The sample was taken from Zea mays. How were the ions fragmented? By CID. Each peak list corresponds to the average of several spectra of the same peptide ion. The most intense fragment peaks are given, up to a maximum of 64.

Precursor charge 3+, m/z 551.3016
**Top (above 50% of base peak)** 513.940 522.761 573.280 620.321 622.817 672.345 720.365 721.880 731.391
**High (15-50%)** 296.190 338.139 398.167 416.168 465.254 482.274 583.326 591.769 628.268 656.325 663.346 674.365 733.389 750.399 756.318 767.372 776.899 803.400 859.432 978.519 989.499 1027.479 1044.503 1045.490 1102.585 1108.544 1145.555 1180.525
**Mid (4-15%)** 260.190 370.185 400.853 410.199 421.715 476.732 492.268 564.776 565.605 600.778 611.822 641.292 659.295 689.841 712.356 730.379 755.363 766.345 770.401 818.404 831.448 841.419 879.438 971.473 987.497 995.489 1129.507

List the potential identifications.
VIAEHLSVEEVADIK
Reliability: 99%

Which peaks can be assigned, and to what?
260.190 (y2), 674.365 (y6), 803.400 (y7), 989.499 (y9), 1102.585 (y10), 620.321 (y11(2+)), 720.365 (y13(2+)), 776.899 (y14(2+)), 750.399 (b7), 978.519 (b9), 971.473 (y9-H2O), 611.822 (y11-NH3(2+)), 831.448 (b8-H2O), 338.139 (AEH internal)

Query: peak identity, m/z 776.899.
The m/z 776.899 peak is y14(2+), meaning the last 14 residues (IAEHLSVEEVADIK), charge 2+.

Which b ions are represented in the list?
b7 and b9.